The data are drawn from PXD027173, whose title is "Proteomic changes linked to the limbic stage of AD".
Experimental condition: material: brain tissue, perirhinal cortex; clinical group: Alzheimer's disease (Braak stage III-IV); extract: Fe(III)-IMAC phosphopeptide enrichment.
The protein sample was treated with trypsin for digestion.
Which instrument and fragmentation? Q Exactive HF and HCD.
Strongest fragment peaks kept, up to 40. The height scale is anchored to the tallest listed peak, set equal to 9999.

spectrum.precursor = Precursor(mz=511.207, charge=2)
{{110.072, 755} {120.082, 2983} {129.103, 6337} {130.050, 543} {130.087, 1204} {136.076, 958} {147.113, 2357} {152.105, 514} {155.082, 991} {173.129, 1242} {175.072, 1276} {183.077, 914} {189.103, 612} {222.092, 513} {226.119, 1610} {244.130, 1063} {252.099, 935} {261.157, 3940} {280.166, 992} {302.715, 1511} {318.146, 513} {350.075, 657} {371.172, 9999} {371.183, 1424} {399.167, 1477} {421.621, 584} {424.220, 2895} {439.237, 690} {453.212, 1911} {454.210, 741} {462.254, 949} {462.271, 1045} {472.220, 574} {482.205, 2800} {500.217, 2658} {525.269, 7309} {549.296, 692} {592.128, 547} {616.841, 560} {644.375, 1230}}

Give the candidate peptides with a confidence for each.
[-17.0265]-QAS[+79.9663]FTYNK
Probability: 0.99
Competing matches: n/a

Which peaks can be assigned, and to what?
120.082 imm. F, 129.103 y(1)-H2O, 130.087 y(1)-NH3, 136.076 imm. Y, 147.113 y(1), 155.082 a(2), 183.077 b(2), 244.130 y(2)-NH3, 252.099 b(3)-H3PO4, 261.157 y(2), 350.075 b(3), 371.183 y(6)-H3PO4++, 399.167 b(4)-H3PO4, 424.220 y(3), 500.217 b(5)-H3PO4, 525.269 y(4)

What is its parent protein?
Sodium channel protein type 1 subunit alpha (SCN1A, P35498), residues 1937 to 1944.

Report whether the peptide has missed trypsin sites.
Missed sites: 0.